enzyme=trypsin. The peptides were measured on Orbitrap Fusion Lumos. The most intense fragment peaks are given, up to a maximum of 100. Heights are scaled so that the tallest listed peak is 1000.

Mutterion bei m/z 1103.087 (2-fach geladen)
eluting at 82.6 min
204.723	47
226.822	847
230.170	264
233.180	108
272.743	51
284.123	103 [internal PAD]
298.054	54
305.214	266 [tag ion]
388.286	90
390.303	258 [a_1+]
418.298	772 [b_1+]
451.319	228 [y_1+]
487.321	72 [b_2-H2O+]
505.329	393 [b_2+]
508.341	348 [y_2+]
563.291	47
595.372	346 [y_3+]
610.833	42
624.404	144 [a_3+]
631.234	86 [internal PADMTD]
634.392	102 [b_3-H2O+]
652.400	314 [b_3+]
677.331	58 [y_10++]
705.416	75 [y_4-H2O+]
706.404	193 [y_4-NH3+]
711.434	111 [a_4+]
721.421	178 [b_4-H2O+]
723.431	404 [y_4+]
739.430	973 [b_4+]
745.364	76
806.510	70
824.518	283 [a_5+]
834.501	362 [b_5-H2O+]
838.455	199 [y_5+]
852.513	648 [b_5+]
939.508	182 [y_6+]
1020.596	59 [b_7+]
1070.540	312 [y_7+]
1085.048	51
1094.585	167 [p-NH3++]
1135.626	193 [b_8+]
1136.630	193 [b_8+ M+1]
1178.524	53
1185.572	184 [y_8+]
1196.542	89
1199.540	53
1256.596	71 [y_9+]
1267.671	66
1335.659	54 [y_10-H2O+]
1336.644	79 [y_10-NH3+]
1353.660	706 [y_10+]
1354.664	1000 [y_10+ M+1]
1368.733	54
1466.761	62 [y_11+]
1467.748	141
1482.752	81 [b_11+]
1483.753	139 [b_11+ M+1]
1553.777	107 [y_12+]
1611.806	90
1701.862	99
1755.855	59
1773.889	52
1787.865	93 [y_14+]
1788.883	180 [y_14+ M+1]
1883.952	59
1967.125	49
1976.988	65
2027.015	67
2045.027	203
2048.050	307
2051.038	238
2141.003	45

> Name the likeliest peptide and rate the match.
(+304.21)-LSFSLPADMTDQSGK(+304.21) - confident